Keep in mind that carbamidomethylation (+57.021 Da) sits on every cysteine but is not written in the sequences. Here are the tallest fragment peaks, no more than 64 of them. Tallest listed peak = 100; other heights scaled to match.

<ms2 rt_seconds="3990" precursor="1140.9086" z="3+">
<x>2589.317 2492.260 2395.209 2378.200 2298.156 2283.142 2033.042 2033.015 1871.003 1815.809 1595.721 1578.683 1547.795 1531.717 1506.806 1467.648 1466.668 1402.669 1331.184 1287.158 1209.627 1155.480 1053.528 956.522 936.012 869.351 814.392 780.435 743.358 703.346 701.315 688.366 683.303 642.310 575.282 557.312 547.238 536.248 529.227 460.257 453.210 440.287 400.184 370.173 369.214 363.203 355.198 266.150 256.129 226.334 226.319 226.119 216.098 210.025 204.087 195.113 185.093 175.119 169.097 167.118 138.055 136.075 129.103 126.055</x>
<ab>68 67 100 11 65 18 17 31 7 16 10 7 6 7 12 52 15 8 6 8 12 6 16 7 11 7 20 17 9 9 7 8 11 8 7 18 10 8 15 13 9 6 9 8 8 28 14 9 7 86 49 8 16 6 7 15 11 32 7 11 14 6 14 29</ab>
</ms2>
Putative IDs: {"NTTTELTAPPPPPAPPATCPSLGVGTDTNYVKR": "probable, 90%"}
PTMs: only the fixed ones
Explained intensity: 56%
Bonds covered: 12 of 32
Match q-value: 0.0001
Source protein: Disks large-associated protein 4 (Dlgap4, P97839)
Location: 258-290
Organism: Rattus norvegicus
Assigned peaks: 2395.209 y23; 2589.317 y25; 2492.260 y24; 2298.156 y22; 175.119 y1; 2033.015 y19; 363.203 internal-APPP; 814.392 b8-H2O; 557.312 internal-PPPPPA; 780.435 y6; 1053.528 y9; 216.098 b2; 195.113 internal-PP; 529.227 b5-H2O; 355.198 internal-PSLG; 460.257 internal-PPPPA; 1209.627 y11; 1506.806 y14; 185.093 internal-PS; 167.118 internal-PP-CO; 2378.200 y23-NH3; 547.238 b5; 743.358 b7-H2O; 400.184 b4-H2O; 266.150 internal-APP; 642.310 b6-H2O; 169.097 internal-AP; 136.075 immonium Y

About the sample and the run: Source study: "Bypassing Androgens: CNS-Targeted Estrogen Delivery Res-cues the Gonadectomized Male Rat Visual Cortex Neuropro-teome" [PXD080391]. Material from Rattus norvegicus was analysed. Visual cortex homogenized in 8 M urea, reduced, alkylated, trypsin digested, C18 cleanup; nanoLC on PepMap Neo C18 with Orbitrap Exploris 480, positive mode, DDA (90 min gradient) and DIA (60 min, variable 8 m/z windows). Conditions of this sample: strain: Brown Norway; material: visual cortex. Proteolysis: trypsin. Spectrometer: Orbitrap Exploris 480.